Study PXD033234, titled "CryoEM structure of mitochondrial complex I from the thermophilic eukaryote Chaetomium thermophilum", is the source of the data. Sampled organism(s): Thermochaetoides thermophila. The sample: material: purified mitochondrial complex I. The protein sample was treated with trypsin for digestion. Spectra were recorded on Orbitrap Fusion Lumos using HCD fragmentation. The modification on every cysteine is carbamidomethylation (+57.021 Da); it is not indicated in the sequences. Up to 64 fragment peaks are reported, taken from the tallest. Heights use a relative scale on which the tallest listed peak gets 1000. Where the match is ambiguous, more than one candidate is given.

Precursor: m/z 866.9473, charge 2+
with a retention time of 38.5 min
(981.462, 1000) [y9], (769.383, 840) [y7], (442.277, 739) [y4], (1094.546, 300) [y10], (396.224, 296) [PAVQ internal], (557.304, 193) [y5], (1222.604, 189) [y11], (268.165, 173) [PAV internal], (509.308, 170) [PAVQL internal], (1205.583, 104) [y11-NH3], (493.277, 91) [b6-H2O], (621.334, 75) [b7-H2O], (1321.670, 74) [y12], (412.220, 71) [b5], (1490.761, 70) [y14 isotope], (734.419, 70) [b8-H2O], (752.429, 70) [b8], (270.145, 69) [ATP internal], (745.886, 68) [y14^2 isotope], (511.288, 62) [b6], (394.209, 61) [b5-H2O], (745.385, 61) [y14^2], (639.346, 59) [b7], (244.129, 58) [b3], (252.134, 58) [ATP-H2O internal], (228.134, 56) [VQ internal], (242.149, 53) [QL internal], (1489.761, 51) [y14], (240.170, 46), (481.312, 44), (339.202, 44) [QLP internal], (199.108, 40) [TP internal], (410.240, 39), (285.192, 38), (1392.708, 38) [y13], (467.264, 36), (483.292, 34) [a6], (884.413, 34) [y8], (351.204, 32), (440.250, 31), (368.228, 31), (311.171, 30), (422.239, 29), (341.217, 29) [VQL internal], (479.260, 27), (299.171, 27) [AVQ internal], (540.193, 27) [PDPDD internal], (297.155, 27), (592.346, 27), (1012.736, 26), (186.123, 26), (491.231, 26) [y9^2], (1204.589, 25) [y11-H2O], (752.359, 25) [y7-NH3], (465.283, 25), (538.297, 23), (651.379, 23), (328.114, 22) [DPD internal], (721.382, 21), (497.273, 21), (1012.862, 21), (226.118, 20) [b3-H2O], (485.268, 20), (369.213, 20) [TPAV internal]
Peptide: AATPAVQLPDPDDPVAR (0.99)
Modifications: none
Monoisotopic mass: 1731.8792 Da
Error: +0.5 ppm
Backbone bonds with an ion: 10 of 16
Species: Chaetomium thermophilum
Residues whose order the peaks leave open: A1-T3, P11-D12, P14-R17